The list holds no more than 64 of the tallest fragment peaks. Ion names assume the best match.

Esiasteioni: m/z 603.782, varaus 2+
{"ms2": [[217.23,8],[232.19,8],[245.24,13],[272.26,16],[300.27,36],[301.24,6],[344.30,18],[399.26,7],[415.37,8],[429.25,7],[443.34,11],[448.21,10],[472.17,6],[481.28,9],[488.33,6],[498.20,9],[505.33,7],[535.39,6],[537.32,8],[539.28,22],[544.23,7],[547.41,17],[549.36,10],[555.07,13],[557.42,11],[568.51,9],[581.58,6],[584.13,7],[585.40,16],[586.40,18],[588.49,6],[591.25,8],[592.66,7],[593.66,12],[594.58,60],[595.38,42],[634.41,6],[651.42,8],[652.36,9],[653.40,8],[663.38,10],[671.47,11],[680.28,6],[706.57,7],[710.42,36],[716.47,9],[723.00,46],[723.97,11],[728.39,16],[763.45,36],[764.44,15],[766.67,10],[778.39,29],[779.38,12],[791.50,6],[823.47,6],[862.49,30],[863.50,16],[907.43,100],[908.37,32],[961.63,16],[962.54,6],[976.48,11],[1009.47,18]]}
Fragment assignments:
272.26: a2
300.27: b2
429.25: b3
448.21: y3
544.23: b4
547.41: y8 2+
549.36: y4
594.58: precursor-H2O 2+
663.38: y5
778.39: y6
779.38: y6 M+1
907.43: y7
908.37: y7 M+1
Likeliest peptide: LWEDNTC(+57.02)LR (almost certain)
Modified residues: carbamidomethylation on C7
Chemical formula: C51H79N15O17S
Monoisotopic mass: 1205.5499 Da
Share of listed intensity explained: 35%
Bond coverage: 6 of 8
Measured neutral mass: 1205.549 Da
Residues the ladder does not order: C7-R9

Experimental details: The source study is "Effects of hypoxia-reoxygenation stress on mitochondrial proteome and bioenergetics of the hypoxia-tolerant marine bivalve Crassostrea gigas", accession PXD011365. The sample derives from Magallana gigas. The proteins had been digested by trypsin. Fragment tolerance: 0.5 m/z.